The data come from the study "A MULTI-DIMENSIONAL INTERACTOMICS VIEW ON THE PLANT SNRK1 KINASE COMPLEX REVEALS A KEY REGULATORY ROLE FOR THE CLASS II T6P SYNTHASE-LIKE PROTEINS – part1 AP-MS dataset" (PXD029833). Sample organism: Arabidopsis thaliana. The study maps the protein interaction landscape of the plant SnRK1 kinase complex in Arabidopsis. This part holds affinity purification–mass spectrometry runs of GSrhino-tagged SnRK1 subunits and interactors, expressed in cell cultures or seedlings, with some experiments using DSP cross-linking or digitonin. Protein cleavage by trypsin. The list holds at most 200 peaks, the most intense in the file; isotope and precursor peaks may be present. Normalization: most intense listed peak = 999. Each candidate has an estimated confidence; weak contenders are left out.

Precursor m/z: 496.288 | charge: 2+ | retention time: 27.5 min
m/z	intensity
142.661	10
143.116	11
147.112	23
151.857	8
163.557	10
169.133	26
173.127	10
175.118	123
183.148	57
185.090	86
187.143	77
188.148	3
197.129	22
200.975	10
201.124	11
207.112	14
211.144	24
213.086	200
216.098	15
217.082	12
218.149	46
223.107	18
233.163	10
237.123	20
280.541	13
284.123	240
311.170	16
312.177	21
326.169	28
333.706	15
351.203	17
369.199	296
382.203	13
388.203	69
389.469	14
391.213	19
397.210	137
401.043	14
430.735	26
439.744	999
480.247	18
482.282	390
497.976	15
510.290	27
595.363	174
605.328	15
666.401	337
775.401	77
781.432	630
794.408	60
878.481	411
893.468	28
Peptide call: IPDALLGHR
Probability correct: 0.99
Lower-ranked matches: nothing close
Modifications: none | Elemental formula: C44H74N14O12 | Theoretical neutral mass: 990.5611 Da | Matched intensity: 85% | Source protein: NYN domain-containing protein (At3g62460, A0A384KNX8) | Species: Arabidopsis thaliana | Order not shown by the fragments: none
Peak identities:
439.744 → y8++
781.432 → y7
878.481 → y8
482.282 → y4
666.401 → y6
369.199 → y3
284.123 → PDA internal
213.086 → PD internal
595.363 → y5
397.210 → b4
175.118 → y1
185.090 → PD-CO internal
183.148 → a2
326.169 → b3
510.290 → b5
430.735 → y8-H2O++
211.144 → b2
312.177 → y2
391.213 → y7++
333.706 → y6++